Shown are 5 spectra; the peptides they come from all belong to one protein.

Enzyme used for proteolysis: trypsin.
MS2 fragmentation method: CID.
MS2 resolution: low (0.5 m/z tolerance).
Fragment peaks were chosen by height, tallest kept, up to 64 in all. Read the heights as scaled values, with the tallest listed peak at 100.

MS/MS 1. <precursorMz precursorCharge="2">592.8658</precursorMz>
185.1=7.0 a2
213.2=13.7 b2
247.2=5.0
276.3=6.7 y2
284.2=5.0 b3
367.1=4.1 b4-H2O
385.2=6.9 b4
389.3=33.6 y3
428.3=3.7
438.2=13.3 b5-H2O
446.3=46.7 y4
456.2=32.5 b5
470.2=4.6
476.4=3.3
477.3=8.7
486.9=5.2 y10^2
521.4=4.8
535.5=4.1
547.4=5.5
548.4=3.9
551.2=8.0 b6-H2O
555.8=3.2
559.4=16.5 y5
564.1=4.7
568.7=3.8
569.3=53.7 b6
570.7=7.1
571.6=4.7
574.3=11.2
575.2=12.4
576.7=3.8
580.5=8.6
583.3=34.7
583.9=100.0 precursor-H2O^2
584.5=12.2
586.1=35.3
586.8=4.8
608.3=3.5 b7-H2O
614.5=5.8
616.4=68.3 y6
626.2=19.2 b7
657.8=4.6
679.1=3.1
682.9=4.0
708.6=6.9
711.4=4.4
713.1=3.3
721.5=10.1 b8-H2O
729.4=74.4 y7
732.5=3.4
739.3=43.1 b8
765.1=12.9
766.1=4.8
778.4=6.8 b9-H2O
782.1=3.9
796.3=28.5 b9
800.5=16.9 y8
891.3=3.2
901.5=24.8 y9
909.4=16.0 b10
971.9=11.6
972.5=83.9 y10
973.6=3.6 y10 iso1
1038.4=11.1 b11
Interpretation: VIATAIGLGIEK - high

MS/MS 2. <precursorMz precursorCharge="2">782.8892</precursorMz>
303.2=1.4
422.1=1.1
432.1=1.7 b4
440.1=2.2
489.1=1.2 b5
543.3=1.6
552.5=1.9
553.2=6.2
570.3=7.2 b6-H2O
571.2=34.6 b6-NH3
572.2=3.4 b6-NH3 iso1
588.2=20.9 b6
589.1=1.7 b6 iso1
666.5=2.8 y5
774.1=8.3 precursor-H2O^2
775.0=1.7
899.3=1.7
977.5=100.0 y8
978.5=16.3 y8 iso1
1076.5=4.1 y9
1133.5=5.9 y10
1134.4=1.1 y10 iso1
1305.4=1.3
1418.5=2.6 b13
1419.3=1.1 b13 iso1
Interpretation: MGNEGVPTLNEYLK - high

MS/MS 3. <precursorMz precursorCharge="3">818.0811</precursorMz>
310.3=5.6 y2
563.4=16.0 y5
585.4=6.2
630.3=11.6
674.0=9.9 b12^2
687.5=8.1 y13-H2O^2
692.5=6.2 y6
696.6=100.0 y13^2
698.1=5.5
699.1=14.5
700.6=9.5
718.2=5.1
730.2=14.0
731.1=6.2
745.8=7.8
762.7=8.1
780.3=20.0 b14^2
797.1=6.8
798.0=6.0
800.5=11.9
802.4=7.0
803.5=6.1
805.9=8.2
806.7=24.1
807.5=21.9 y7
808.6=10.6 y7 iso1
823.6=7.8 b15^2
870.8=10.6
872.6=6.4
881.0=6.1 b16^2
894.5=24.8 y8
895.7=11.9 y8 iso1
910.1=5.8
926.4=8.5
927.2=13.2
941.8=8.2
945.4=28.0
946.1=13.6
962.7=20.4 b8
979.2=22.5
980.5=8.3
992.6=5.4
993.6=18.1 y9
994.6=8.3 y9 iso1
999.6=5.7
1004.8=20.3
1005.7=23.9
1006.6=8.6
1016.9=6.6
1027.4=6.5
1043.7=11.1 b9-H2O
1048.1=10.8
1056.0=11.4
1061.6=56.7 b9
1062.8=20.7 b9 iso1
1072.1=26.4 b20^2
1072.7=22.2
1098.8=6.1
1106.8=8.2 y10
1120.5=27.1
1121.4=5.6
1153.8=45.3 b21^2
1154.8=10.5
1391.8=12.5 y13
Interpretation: EGLKEYELVPGMIVSDEPGVYK - high

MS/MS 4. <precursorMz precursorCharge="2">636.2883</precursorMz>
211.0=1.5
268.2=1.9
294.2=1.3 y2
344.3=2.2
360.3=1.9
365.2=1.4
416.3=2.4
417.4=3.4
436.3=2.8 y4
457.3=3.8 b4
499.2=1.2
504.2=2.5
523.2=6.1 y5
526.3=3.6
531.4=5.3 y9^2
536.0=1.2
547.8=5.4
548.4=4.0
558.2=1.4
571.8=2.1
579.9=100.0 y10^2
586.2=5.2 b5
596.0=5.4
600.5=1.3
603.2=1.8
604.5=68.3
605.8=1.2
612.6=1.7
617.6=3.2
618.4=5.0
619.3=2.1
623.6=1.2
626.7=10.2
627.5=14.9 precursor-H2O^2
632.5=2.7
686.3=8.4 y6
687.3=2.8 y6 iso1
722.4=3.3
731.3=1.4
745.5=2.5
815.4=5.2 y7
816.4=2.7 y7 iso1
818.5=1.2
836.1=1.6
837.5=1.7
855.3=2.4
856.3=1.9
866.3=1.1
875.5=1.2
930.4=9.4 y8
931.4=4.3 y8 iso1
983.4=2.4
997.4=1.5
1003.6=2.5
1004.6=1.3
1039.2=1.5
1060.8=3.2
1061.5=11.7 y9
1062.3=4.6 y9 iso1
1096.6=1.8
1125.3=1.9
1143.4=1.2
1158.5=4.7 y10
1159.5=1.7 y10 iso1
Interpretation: IPMDEYSAAM(ox)K - high

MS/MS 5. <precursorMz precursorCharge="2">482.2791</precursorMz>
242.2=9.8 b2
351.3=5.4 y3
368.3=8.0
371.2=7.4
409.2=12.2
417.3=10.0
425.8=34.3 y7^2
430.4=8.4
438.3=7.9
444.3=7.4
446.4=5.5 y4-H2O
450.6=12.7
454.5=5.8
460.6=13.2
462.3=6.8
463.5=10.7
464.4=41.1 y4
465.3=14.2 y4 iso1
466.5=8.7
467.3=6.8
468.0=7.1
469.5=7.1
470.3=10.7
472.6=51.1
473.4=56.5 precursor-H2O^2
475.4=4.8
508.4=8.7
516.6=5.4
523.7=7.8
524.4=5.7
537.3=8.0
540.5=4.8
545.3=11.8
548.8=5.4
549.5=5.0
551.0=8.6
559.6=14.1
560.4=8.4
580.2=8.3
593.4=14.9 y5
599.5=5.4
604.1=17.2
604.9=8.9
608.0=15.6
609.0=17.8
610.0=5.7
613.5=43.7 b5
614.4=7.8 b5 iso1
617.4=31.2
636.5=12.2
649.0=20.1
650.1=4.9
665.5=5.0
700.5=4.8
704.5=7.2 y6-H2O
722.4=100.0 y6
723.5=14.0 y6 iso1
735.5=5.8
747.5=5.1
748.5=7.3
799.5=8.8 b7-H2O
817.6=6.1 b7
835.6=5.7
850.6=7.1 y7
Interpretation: LKEELFGK - high

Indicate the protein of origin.
Xaa-Pro aminopeptidase (SAMN02745229_03737, A0A1M6EIM7, Butyrivibrio fibrisolvens).

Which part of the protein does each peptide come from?
MGNEGVPTLNEYLK (104-117), VIATAIGLGIEK (132-143), LKEELFGK (177-184), IPMDEYSAAMK (355-365), EGLKEYELVPGMIVSDEPGVYK (510-531).

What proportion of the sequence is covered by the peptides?
Coverage by residue: 67 of 618 (11%).